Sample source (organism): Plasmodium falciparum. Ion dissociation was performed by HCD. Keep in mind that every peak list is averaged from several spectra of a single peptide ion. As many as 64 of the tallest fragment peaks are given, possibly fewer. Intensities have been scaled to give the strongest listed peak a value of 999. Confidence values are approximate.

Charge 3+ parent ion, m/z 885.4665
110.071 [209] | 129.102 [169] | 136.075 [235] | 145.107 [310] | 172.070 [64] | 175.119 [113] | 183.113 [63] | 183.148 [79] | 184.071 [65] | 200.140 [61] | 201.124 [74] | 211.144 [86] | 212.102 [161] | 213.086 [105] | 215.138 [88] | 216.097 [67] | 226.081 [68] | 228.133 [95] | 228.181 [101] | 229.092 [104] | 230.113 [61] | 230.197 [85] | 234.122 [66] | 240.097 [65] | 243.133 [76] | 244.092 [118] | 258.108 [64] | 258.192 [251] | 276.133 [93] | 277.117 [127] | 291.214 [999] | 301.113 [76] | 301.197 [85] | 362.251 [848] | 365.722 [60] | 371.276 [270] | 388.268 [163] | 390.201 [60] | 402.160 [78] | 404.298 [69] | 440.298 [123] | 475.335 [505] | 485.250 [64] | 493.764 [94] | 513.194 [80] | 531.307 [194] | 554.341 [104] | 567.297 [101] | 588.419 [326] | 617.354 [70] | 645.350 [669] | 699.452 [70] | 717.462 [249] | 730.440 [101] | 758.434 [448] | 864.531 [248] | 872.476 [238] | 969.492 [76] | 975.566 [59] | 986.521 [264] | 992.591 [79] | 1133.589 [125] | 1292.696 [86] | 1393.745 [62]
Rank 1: [iTRAQ4plex]-LIC[Carbamidomethyl]NINNFQTGNEQFELLAK[iTRAQ4plex]
Confidence in the match: secure, 99%
Monoisotopic mass: 2653.3778 Da
Explained intensity: 78%
Stretches of unproven order: G11-E13
Interpreted peaks:
mz,ion
291.214,y1
362.251,y2
475.335,y3
588.419,y4
717.462,y5
864.531,y6
992.591,y7
1292.696,y10
1393.745,y11
258.192,b1
371.276,b2
531.307,b3
645.350,b4
758.434,b5
872.476,b6
986.521,b7
1133.589,b8
699.452,y5-H2O
975.566,y7-NH3
969.492,b7-NH3
230.197,a1
617.354,a4
730.440,a5
172.070,GN internal
200.140,NI-CO internal
212.102,QT-H2O internal
215.138,EL-CO internal
216.097,NE-CO internal
226.081,NE-H2O internal
228.133,NI internal
229.092,NN internal
230.113,QT internal
240.097,EQ-H2O internal
243.133,EL internal
244.092,NE internal
258.108,EQ internal
276.133,FQ internal
277.117,FE internal
301.113,GNE internal
390.201,FEL internal
402.160,TGNE internal
145.107,tag ion